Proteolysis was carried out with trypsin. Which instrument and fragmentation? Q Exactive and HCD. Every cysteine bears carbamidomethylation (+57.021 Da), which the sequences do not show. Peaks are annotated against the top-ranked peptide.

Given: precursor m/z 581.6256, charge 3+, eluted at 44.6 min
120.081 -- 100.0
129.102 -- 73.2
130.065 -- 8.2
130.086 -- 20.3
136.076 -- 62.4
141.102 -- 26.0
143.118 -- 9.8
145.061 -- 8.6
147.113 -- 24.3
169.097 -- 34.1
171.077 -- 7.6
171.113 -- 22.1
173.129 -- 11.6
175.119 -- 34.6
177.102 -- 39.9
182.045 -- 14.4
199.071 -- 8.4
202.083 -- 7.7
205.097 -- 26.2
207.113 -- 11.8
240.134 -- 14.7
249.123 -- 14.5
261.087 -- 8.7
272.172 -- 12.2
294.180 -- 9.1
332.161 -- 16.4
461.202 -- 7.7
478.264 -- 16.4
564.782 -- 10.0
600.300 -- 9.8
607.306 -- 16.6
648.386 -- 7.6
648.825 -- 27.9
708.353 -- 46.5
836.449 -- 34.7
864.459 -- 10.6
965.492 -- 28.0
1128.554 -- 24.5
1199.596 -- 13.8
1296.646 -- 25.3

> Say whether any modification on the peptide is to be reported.
No reportable modification.

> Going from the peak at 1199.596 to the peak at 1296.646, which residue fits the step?
Subtraction gives 97.050, which matches the residue mass of proline (P) (97.053).

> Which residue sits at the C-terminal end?
That is arginine (R).

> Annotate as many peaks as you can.
120.081 is imm F | 136.076 is imm Y | 141.102 is int PA-CO | 143.118 is a2 | 169.097 is int PA | 171.113 is b2 | 175.119 is y1 | 177.102 is int GF-CO | 205.097 is int GF | 332.161 is int PAY | 461.202 is int EPAY | 478.264 is y4 | 564.782 is y9^2+ | 600.300 is y10^2+ | 607.306 is y5 | 648.825 is y11^2+ | 708.353 is y6 | 836.449 is y7 | 965.492 is y8 | 1128.554 is y9 | 1199.596 is y10 | 1296.646 is y11

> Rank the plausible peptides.
IGFEPAYEKTETTTR, almost certain, 99%

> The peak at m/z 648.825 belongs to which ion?
The peak at m/z 648.825 is the ion y11^2+, which here means the last 11 residues (PAYEKTETTTR), charge 2+.

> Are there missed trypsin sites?
1 missed, following K9.

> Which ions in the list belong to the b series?
b2.

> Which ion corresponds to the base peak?
The peak at m/z 120.081 is the ion imm F, which here means the immonium ion of phenylalanine.